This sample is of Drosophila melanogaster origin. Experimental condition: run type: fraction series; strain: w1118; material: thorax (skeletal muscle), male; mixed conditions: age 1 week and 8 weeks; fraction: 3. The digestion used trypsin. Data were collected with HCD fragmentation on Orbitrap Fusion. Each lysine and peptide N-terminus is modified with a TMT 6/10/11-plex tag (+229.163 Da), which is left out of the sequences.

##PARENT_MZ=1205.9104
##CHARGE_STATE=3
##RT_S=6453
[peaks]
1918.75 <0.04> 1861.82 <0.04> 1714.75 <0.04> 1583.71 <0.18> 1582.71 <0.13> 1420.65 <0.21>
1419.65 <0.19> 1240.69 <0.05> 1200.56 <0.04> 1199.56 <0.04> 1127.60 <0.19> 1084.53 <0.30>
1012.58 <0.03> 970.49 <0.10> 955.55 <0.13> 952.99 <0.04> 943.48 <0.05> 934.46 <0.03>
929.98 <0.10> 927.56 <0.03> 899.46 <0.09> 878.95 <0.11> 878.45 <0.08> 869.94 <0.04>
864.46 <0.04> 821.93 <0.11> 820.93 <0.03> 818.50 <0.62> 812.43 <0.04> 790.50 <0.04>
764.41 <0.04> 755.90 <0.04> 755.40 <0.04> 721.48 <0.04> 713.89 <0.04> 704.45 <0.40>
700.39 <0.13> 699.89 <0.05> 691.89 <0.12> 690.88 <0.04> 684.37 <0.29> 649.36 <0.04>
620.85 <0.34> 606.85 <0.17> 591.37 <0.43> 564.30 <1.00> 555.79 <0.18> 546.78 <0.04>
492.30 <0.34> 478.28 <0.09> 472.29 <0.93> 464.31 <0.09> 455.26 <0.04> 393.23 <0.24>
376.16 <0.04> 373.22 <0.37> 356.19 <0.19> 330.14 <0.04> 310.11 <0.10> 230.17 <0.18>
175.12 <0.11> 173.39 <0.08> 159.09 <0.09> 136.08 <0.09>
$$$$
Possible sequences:
1. YVVLNHGDLWTNNFMYGYDNASQPDVPTR	confident
Modified residues: only the fixed ones
Elemental formula: C160[13C]4H236N41[15N]O49S
Intensity explained: 88%
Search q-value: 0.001
Precursor neutral mass: 3614.709 Da
Residues whose order the peaks leave open: F14-M15, G17-Y18, P24-D25, P27-T28
Annotated peaks: y1 +R at 175.12; y3 +PT at 373.22; y4 +V at 472.29; y6 +PD at 684.37; y7 +Q at 812.43; y8 +S at 899.46; y9 +A at 970.49; y10 +N at 1084.53; y11 +D at 1199.56; y13 +GY at 1419.65; y14 +Y at 1582.71; b1 +Y at 393.23; b2 +V at 492.30; b3 +V at 591.37; b4 +L at 704.45; b5 +N at 818.50; b6 +H at 955.55; b6(2+) at 478.28; b7 +G at 1012.58; b8 +D at 1127.60; b8(2+) at 564.30; b9 +L at 1240.69; b9(2+) at 620.85; b10(2+) +W at 713.89; b11(2+) +T at 764.41; b13(2+) +NN at 878.45; y3-NH3 at 356.19; y4-NH3 at 455.26; b8-NH3(2+) at 555.79; b11-H2O(2+) at 755.40; b11-NH3(2+) at 755.90; b13-NH3(2+) at 869.94; b14-NH3(2+) at 943.48; b18-NH3(2+) at 1200.56; a2 at 464.31; a5 at 790.50; a6 at 927.56; int. HGD at 310.11; int. TNN at 330.14; int. NNF at 376.16; imm. Y at 136.08; imm. W at 159.09; cleaved tag at 230.17; b13(2+) M+1 at 878.95; y13 M+1 at 1420.65; y14 M+1 at 1583.71